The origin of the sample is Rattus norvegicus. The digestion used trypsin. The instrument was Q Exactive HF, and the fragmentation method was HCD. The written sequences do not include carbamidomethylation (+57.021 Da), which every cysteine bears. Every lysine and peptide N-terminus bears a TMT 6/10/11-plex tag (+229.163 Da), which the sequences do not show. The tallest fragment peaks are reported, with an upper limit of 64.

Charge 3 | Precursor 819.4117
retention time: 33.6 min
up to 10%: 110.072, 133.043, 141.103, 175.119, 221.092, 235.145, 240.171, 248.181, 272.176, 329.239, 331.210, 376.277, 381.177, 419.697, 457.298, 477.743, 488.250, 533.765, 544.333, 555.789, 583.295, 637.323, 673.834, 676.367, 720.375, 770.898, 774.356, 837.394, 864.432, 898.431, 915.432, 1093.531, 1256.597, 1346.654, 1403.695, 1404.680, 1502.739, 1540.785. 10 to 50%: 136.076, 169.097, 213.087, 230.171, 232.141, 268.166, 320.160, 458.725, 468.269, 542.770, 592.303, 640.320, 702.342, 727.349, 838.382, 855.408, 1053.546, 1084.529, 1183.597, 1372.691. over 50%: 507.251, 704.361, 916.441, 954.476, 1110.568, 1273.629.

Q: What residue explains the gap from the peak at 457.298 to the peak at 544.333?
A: The residue matching the gap of 87.035 is serine (S), residue mass 87.032.

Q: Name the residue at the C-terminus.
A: Arginine, R.

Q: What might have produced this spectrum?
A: VQSCPDPAVYGVVQSGDHVGR
Probability: 0.99
Competing matches: nothing close

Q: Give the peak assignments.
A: y1 at 175.12; y2 at 232.14; y3 at 331.21; y4 at 468.27; y5 at 583.30; y6 at 640.32; y7 at 727.35; y8 at 855.41; y9 at 954.48; y9++ at 477.74; y10 at 1053.55; y11 at 1110.57; y11++ at 555.79; y12 at 1273.63; y12++ at 637.32; y13 at 1372.69; y15 at 1540.79; y15++ at 770.90; b1 at 329.24; b2 at 457.30; b3 at 544.33; b4 at 704.36; b6 at 916.44; b8 at 1084.53; b9 at 1183.60; b10 at 1346.65; b11 at 1403.70; y8-H2O at 837.39; y8-NH3 at 838.38; y8-NH3++ at 419.70; y11-NH3 at 1093.53; y12-NH3 at 1256.60; b6-H2O at 898.43; a4 at 676.37; internal PA-CO at 141.10; internal PA at 169.10; internal PD at 213.09; internal YG at 221.09; internal PAV at 268.17; internal VYG at 320.16; internal PDPA at 381.18; internal PAVYG at 488.25; imm. H at 110.07; imm. C(cam) at 133.04; imm. Y at 136.08; cleaved tag at 230.17

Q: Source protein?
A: (E3-independent) E2 ubiquitin-conjugating enzyme (Ube2o, A0A8I6A0W6), residues 593 to 613.

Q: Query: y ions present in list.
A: y1, y2, y3, y4, y5, y6, y7, y8, y9, y10, y11, y12, y13 and y15.

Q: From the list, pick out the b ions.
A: b1, b2, b3, b4, b6, b8, b9, b10 and b11.

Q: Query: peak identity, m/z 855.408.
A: m/z 855.408 is assigned as y8, that is, the last 8 residues (QSGDHVGR), charge 1+.